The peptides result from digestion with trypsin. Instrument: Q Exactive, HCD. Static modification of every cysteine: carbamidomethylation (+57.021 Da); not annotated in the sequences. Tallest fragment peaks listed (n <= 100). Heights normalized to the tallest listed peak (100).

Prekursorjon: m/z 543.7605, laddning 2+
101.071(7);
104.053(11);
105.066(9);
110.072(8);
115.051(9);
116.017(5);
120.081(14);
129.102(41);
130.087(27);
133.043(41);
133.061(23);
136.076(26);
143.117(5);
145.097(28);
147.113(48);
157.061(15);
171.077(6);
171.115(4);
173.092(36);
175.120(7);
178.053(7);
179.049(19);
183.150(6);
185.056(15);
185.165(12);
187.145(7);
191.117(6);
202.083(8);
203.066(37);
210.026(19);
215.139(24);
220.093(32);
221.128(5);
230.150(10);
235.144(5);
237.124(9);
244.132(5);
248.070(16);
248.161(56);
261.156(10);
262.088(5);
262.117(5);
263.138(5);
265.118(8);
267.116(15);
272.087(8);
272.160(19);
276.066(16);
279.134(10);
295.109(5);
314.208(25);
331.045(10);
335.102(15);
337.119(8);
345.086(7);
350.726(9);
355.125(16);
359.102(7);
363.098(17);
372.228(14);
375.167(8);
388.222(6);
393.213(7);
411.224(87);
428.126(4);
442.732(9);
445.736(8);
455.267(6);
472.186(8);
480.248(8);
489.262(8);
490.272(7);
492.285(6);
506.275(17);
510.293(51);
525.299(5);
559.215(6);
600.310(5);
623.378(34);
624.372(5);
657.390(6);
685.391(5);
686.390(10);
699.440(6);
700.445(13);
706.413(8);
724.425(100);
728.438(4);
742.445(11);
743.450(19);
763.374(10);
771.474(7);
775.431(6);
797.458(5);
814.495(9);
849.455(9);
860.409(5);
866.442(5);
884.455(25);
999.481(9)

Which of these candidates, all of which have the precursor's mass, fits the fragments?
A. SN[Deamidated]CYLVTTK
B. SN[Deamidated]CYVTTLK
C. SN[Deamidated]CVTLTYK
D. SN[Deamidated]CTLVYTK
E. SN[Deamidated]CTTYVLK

It is D, SN[Deamidated]CTLVYTK. For the b and y ions, the match counts are 8 for A, 7 for B, 8 for C, 11 for D and 8 for E.

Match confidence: 99%
Explained peaks: {"y6": 724.425, "y3": 411.224, "y2": 248.161, "y4": 510.293, "y1": 147.113, "y1-H2O": 129.102, "immonium C(cam)": 133.043, "b2": 203.066, "y5": 623.378, "y1-NH3": 130.087, "immonium Y": 136.076, "y7": 884.455, "TLV internal": 314.208, "TL internal": 215.139, "b3": 363.098, "N[Deamidated]C internal": 276.066, "N[Deamidated]C-CO internal": 248.070, "b2-H2O": 185.056, "a3": 335.102, "y2-H2O": 230.150, "y8": 999.481, "YT-CO internal": 237.124, "y7++": 442.732, "CTL internal": 375.167, "YT internal": 265.118, "y6-H2O": 706.413, "y3-H2O": 393.213, "TL-CO internal": 187.145, "b3-H2O": 345.086, "b5-H2O": 559.215, "y4-H2O": 492.285, "VY internal": 263.138, "y7-H2O": 866.442, "CT internal": 262.088, "VY-CO internal": 235.144}